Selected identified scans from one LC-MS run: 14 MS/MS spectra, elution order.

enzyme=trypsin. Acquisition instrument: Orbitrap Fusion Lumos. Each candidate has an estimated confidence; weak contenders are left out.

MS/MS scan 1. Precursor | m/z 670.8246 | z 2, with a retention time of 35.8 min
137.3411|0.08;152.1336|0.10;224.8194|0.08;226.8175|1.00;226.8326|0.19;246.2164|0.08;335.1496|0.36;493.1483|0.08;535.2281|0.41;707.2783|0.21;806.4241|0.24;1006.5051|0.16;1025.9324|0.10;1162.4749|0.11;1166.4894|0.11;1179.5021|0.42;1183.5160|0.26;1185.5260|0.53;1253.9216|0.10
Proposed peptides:
#1 (+304.21)-SLEGDAEC(+57.02)R - 0.90
Modified residues: a TMTpro tag on the N-terminus and carbamidomethylation on C8 | Monoisotopic mass: 1339.6363 Da | Mass error: -1.2 ppm | Cleavages seen: 3 of 8 | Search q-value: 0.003
Fragment matches: 535.2281 [y4] | 335.1496 [y2] | 806.4241 [b5] | 707.2783 [y6] | 1006.5051 [b7]

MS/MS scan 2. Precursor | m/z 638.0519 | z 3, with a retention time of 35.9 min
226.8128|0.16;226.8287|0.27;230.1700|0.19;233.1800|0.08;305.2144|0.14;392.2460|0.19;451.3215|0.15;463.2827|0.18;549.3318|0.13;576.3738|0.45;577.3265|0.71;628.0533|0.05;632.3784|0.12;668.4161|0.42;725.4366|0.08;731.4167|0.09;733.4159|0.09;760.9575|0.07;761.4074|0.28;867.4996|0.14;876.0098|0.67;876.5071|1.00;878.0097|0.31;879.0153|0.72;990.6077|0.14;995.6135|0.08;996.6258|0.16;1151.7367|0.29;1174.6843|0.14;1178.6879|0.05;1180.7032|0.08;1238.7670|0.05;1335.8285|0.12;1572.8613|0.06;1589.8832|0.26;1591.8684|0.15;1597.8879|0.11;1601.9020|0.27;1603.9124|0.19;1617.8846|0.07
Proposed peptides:
#1 (+304.21)-SANPSPGNK(+304.21)K(+304.21) - 0.99
Modified residues: a TMTpro tag on the N-terminus, a TMTpro tag on K9 and a TMTpro tag on K10 | Monoisotopic mass: 1911.1359 Da | Mass error: -1.1 ppm | Cleavages seen: 6 of 9 | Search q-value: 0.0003
Fragment matches: 577.3265 [b3] | 576.3738 [y5^2+] | 668.4161 [y7^2+] | 1151.7367 [y5] | 761.4074 [b5] | 392.2460 [b1] | 463.2827 [b2] | 451.3215 [y1] | 305.2144 [intact tag] | 549.3318 [a3] | 1335.8285 [y7] | 632.3784 [p-NH3^3+] | 731.4167 [b9^2+] | 733.4159 [a5] | 725.4366 [y8^2+] | 760.9575 [y9^2+] | 1238.7670 [y6]

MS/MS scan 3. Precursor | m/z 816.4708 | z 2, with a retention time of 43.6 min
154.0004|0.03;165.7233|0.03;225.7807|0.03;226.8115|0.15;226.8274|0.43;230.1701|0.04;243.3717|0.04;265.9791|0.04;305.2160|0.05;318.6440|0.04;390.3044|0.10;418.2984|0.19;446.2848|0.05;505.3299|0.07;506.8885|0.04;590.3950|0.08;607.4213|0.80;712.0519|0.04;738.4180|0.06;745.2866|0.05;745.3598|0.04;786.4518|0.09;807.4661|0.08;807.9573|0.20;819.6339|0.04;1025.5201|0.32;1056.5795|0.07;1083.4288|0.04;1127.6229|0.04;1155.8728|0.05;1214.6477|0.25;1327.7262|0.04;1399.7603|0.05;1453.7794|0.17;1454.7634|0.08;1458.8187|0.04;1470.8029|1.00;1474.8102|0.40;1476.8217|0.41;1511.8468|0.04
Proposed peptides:
#1 (+304.21)-ISAGGYGDK(+304.21)R - 0.90
Modified residues: a TMTpro tag on the N-terminus and a TMTpro tag on K9 | Monoisotopic mass: 1630.9288 Da | Mass error: -1.1 ppm | Cleavages seen: 4 of 9 | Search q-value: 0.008
Fragment matches: 607.4213 [y2] | 1025.5201 [b8] | 1214.6477 [y9] | 807.9573 [p-NH3^2+] | 418.2984 [b1] | 390.3044 [a1] | 807.4661 [p-H2O^2+] | 590.3950 [y2-NH3] | 1056.5795 [y7] | 505.3299 [b2] | 305.2160 [intact tag] | 1127.6229 [y8]

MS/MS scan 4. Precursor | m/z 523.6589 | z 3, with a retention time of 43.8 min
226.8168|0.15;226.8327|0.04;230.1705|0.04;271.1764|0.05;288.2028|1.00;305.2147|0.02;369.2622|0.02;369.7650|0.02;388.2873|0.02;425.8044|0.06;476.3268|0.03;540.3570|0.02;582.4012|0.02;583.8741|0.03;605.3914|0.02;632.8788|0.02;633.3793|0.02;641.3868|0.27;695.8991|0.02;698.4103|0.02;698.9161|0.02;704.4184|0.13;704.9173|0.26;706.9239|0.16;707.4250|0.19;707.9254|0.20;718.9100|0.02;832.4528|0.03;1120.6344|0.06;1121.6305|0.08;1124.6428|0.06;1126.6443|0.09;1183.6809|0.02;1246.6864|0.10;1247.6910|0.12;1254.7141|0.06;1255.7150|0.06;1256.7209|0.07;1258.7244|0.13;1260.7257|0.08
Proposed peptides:
#1 (+304.21)-K(+304.21)LTQSDIR - 0.99
Modified residues: a TMTpro tag on the N-terminus and a TMTpro tag on K1 | Monoisotopic mass: 1567.9543 Da | Mass error: +0.4 ppm | Cleavages seen: 6 of 7 | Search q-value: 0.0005
Fragment matches: 288.2028 [y2] | 641.3868 [b6^2+] | 425.8044 [b2^2+] | 271.1764 [y2-NH3] | 832.4528 [y7] | 583.8741 [b5^2+] | 476.3268 [b3^2+] | 369.2622 [b1^2+] | 540.3570 [b4^2+] | 305.2147 [intact tag] | 633.3793 [b6-NH3^2+ isotope] | 632.8788 [b6-NH3^2+]

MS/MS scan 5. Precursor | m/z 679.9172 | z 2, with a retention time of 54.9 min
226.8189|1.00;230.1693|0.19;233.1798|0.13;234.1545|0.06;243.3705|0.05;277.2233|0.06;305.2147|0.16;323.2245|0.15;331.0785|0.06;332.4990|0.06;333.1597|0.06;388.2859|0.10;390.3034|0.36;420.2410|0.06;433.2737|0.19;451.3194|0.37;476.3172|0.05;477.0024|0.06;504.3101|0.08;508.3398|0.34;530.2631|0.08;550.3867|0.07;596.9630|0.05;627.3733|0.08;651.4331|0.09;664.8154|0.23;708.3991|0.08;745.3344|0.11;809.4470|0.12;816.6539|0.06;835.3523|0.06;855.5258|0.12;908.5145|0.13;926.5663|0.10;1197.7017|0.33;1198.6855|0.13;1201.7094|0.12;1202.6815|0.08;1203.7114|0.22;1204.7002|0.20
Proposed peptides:
#1 (+304.21)-QAGFTVK(+304.21) - 0.98
Modified residues: a TMTpro tag on the N-terminus and a TMTpro tag on K7 | Monoisotopic mass: 1357.8215 Da | Mass error: -1.2 ppm | Cleavages seen: 5 of 6 | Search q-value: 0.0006
Fragment matches: 451.3194 [y1] | 433.2737 [b1] | 305.2147 [intact tag] | 908.5145 [b6] | 809.4470 [b5] | 855.5258 [y5] | 926.5663 [y6] | 651.4331 [y3] | 708.3991 [b4] | 504.3101 [b2] | 550.3867 [y2] | 476.3172 [a2]

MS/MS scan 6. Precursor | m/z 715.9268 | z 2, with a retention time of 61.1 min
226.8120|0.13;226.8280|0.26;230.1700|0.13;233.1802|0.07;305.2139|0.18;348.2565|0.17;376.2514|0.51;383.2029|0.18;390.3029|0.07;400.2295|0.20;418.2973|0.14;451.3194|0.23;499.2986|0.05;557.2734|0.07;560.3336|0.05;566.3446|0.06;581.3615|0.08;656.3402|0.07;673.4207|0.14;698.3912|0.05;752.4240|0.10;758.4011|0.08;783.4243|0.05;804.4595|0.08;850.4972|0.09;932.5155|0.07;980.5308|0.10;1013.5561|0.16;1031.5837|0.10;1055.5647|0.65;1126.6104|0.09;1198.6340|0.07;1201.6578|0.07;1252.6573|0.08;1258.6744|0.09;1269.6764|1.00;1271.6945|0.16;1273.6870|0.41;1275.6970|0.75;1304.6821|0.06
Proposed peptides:
#1 (+304.21)-LYGNLDK(+304.21) - 0.90
Modified residues: a TMTpro tag on the N-terminus and a TMTpro tag on K7 | Monoisotopic mass: 1429.8426 Da | Mass error: -2.5 ppm | Cleavages seen: 5 of 6 | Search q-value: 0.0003
Fragment matches: 451.3194 [y1] | 305.2139 [intact tag] | 1013.5561 [y6] | 418.2973 [b1] | 980.5308 [b6] | 752.4240 [b4] | 850.4972 [y5] | 581.3615 [b2] | 390.3029 [a1] | 566.3446 [y2]
Likely also present: (+304.21)-APSIMQVPGAR, 2+, precursor 715.91. Ions: 400.2295 [y4] | 499.2986 [y5] | 560.3336 [b3] | 673.4207 [b4] | 758.4011 [y7] | 804.4595 [b5] | 932.5155 [b6] | 1031.5837 [b7] | 1055.5647 [y10]

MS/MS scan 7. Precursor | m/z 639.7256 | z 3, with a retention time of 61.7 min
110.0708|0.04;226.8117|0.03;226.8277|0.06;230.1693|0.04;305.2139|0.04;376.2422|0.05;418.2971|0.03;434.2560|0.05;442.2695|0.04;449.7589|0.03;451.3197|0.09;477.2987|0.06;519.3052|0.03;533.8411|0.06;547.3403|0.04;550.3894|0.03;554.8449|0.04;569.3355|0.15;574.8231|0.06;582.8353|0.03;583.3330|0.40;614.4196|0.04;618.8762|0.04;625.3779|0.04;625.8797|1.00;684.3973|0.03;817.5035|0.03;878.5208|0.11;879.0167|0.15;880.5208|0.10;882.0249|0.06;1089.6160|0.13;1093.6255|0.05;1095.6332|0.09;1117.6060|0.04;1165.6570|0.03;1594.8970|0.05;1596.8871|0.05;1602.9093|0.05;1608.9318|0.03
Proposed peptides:
#1 (+304.21)-EK(+304.21)LEQMVK(+304.21) - 0.90
Modified residues: a TMTpro tag on the N-terminus, a TMTpro tag on K2 and a TMTpro tag on K8 | Monoisotopic mass: 1916.1587 Da | Mass error: -1.9 ppm | Cleavages seen: 5 of 7 | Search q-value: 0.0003
Fragment matches: 451.3197 [y1] | 434.2560 [b1] | 618.8762 [b5^2+] | 305.2139 [intact tag] | 554.8449 [b4^2+] | 684.3973 [b6^2+] | 550.3894 [y2]

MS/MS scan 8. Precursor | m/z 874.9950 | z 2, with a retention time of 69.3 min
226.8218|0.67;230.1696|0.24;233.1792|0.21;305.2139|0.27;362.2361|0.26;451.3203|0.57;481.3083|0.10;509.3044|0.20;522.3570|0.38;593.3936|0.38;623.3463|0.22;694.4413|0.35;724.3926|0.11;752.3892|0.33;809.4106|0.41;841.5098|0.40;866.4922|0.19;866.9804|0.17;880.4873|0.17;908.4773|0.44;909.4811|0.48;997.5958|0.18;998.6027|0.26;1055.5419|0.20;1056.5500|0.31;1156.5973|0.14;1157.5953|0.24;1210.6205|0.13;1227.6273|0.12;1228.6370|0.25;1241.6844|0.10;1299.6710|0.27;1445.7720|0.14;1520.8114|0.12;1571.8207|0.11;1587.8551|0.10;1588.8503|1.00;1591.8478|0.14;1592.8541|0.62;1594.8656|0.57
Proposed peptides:
#1 (+304.21)-GFNEGVFTAAK(+304.21) - 0.99
Modified residues: a TMTpro tag on the N-terminus and a TMTpro tag on K11 | Monoisotopic mass: 1747.9754 Da | Mass error: +0.0 ppm | Cleavages seen: 10 of 10 | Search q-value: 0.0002
Fragment matches: 451.3203 [y1] | 909.4811 [b6 isotope] | 908.4773 [b6] | 809.4106 [b5] | 841.5098 [y5] | 522.3570 [y2] | 593.3936 [y3] | 694.4413 [y4] | 752.3892 [b4] | 305.2139 [intact tag] | 362.2361 [b1] | 623.3463 [b3] | 1055.5419 [b7] | 509.3044 [b2] | 997.5958 [y7] | 880.4873 [a6] | 1156.5973 [b8] | 1227.6273 [b9] | 724.3926 [a4] | 481.3083 [a2]

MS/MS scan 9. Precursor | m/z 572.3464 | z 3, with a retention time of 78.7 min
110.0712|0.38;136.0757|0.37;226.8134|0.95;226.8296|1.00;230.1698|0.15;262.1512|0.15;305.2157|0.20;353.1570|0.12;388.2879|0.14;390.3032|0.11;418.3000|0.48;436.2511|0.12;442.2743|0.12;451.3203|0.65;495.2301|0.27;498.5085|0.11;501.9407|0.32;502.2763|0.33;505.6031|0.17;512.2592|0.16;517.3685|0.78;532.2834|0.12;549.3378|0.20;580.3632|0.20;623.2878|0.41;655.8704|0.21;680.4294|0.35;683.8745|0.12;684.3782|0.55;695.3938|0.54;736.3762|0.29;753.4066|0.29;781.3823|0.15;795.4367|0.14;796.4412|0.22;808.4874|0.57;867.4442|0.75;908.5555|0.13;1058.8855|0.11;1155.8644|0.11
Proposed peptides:
#1 (+304.21)-LVYQVIDEK(+304.21) - 0.99
Modified residues: a TMTpro tag on the N-terminus and a TMTpro tag on K9 | Monoisotopic mass: 1714.0162 Da | Mass error: +0.7 ppm | Cleavages seen: 7 of 8 | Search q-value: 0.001
Fragment matches: 517.3685 [b2] | 451.3203 [y1] | 808.4874 [b4] | 695.3938 [y3] | 418.3000 [b1] | 136.0757 [immonium Y] | 680.4294 [b3] | 580.3632 [y2] | 305.2157 [intact tag] | 390.3032 [a1]

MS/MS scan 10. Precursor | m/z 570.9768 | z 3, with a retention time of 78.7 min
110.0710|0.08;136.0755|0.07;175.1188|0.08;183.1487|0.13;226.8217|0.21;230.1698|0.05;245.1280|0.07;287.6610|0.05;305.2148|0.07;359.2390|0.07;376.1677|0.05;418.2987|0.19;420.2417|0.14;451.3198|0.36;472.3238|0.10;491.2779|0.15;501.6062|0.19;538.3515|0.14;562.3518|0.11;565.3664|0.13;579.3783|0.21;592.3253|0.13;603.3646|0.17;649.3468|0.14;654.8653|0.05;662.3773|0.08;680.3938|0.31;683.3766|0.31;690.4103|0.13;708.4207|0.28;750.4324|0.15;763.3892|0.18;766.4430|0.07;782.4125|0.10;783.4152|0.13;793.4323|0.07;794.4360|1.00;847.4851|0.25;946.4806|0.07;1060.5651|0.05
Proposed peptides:
#1 (+304.21)-DATGNTPFMLIAR - 0.99
Modified residues: a TMTpro tag on the N-terminus | Monoisotopic mass: 1709.9095 Da | Mass error: -0.6 ppm | Cleavages seen: 11 of 12 | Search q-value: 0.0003
Fragment matches: 847.4851 [y7] | 763.3892 [b5] | 603.3646 [y5] | 491.2779 [b2] | 750.4324 [y6] | 649.3468 [b4] | 420.2417 [b1] | 592.3253 [b3] | 472.3238 [y4] | 175.1188 [y1] | 305.2148 [intact tag] | 359.2390 [y3] | 376.1677 [int. PFM]

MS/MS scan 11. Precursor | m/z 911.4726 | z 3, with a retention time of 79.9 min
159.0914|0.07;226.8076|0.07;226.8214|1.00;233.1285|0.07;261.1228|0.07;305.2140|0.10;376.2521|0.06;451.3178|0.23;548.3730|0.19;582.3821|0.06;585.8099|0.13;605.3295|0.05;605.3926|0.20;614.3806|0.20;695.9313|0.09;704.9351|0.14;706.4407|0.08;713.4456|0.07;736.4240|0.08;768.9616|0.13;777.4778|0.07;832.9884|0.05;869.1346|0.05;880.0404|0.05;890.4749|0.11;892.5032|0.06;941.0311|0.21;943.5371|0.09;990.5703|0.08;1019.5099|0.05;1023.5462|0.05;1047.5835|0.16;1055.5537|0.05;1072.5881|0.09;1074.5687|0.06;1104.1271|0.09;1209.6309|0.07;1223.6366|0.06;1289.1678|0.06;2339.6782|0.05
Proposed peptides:
#1 (+304.21)-AM(+15.99)TPVAWWM(+15.99)LHEETVYK(+304.21) - 0.90
Modified residues: a TMTpro tag on the N-terminus, oxidation on M2, oxidation on M9 and a TMTpro tag on K17 | Monoisotopic mass: 2731.3999 Da | Mass error: -1.4 ppm | Cleavages seen: 7 of 16 | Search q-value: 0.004
Fragment matches: 451.3178 [y1] | 614.3806 [y2] | 305.2140 [intact tag] | 1072.5881 [y6] | 943.5371 [y5] | 159.0914 [immonium W] | 713.4456 [y3] | 1209.6309 [y7] | 376.2521 [b1] | 605.3295 [y7^2+] | 1055.5537 [y6-NH3]

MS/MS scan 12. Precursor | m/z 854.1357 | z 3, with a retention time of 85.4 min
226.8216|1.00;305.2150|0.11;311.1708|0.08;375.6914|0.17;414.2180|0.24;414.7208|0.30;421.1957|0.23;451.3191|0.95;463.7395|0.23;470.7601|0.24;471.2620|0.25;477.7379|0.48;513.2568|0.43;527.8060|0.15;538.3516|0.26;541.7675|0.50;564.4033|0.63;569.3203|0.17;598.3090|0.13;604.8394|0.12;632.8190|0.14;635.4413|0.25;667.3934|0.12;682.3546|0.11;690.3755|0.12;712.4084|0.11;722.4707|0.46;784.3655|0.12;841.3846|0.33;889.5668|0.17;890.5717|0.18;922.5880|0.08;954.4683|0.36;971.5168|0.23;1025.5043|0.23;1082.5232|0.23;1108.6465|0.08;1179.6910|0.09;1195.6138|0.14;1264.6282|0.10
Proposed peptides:
#1 (+304.21)-TM(+15.99)AC(+57.02)GIAGLSVAADSLSAIK(+304.21) - 0.99
Modified residues: a TMTpro tag on the N-terminus, oxidation on M2, carbamidomethylation on C4 and a TMTpro tag on K20 | Monoisotopic mass: 2559.3897 Da | Mass error: -1.7 ppm | Cleavages seen: 13 of 19 | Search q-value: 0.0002
Fragment matches: 451.3191 [y1] | 564.4033 [y2] | 722.4707 [y4] | 954.4683 [b6] | 841.3846 [b5] | 635.4413 [y3] | 1025.5043 [b7] | 1082.5232 [b8] | 1195.6138 [b9] | 784.3655 [b4] | 305.2150 [intact tag] | 1264.6282 [b10-H2O] | 1179.6910 [y9] | 1108.6465 [y8] | 922.5880 [y6]

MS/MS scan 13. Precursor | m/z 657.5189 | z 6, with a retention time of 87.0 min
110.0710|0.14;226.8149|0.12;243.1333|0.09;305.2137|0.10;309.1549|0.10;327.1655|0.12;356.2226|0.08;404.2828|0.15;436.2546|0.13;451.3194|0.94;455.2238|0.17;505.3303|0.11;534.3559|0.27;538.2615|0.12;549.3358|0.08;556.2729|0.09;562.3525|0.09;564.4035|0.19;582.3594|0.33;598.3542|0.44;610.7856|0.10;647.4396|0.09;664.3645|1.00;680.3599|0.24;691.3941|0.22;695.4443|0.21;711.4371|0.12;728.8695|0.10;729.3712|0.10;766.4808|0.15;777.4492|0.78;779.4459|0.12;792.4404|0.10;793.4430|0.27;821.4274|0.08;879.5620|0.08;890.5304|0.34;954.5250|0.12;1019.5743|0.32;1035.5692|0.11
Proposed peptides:
#1 (+304.21)-VTGETNTDDLSPAPDAWSRPDIPLHALAMLK(+304.21) - 0.90
Modified residues: a TMTpro tag on the N-terminus and a TMTpro tag on K31 | Monoisotopic mass: 3939.0697 Da | Mass error: +0.0 ppm | Cleavages seen: 10 of 30 | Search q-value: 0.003
Fragment matches: 451.3194 [y1] | 534.3559 [a3] | 691.3941 [b4] | 695.4443 [y3] | 564.4035 [y2] | 766.4808 [y4] | 404.2828 [b1] | 110.0710 [immonium H] | 505.3303 [b2] | 792.4404 [b5] | 305.2137 [intact tag] | 562.3525 [b3] | 879.5620 [y5]
Likely also present: (+304.21)-MLDILEPTQQTVDQLM(+15.99)K(+304.21), 4+, precursor 657.61. Ions: 549.3358 [b2] | 598.3542 [y2] | 664.3645 [b3] | 711.4371 [y3] | 777.4492 [b4] | 890.5304 [b5] | 954.5250 [y5] | 1019.5743 [b6]

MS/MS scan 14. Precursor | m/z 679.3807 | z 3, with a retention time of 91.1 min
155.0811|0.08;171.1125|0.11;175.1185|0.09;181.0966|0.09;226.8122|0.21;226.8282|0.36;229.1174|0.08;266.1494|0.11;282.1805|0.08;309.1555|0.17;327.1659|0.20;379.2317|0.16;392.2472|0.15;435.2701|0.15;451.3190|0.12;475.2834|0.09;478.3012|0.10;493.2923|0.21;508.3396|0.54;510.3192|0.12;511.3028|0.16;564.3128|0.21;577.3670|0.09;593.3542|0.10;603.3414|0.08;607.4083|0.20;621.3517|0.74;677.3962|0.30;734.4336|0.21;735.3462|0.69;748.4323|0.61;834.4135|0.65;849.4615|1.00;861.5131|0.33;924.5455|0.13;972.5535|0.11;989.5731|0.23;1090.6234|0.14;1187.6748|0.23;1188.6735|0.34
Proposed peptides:
#1 (+304.21)-STQLDPTQLAIEFLR - 0.99
Modified residues: a TMTpro tag on the N-terminus | Monoisotopic mass: 2035.1274 Da | Mass error: -3.5 ppm | Cleavages seen: 13 of 14 | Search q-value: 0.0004
Fragment matches: 849.4615 [b5] | 621.3517 [b3] | 748.4323 [y6] | 1188.6735 [y10 isotope] | 861.5131 [y7] | 677.3962 [y5] | 1187.6748 [y10] | 989.5731 [y8] | 493.2923 [b2] | 734.4336 [b4] | 564.3128 [y4] | 327.1659 [int. PTQ] | 309.1555 [int. PTQ-H2O] | 392.2472 [b1] | 435.2701 [y3] | 1090.6234 [y9] | 972.5535 [y8-NH3] | 593.3542 [a3] | 175.1185 [y1] | 475.2834 [b2-H2O] | 603.3414 [b3-H2O] | 229.1174 [int. LD]
Likely also present: (+304.21)-EADDVPPAIVVLIGPPGYVGK(+304.21), 4+, precursor 679.40. Ions: 451.3190 [y1] | 508.3396 [y2] | 607.4083 [y3] | 735.3462 [b4] | 834.4135 [b5] | 924.5455 [y6]